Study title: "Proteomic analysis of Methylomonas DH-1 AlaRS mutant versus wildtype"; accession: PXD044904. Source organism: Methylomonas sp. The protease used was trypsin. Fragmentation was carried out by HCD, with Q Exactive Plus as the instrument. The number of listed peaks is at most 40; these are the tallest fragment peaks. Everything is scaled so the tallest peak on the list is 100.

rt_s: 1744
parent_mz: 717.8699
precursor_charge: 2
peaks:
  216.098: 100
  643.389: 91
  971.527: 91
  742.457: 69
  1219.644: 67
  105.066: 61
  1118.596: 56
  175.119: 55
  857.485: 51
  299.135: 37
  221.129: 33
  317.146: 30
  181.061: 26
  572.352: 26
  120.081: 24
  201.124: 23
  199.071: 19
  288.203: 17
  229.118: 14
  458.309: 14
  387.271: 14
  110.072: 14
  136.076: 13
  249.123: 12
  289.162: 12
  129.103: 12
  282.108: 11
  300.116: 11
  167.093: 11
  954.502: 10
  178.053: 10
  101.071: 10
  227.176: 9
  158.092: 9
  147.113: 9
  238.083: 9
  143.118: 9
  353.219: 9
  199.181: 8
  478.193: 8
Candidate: SQTFNDVANAVIR [very high, 99%]
Chemical formula: C61H99N19O21
Explained intensity: 77%
Backbone bonds with an ion: 11 of 12
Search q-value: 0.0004
Identified fragments: imm. Q 101.071; imm. F 120.081; y1-NH3 158.092; y1 175.119; b2-NH3 199.071; b2 216.098; internal-TF-CO 221.129; internal-TF 249.123; y2 288.203; b3-H2O 299.135; b3-NH3 300.116; b3 317.146; y3 387.271; y4 458.309; internal-TFND 478.193; y5 572.352; y6 643.389; y7 742.457; y8 857.485; y9-NH3 954.502; y9 971.527; y10 1118.596; y11 1219.644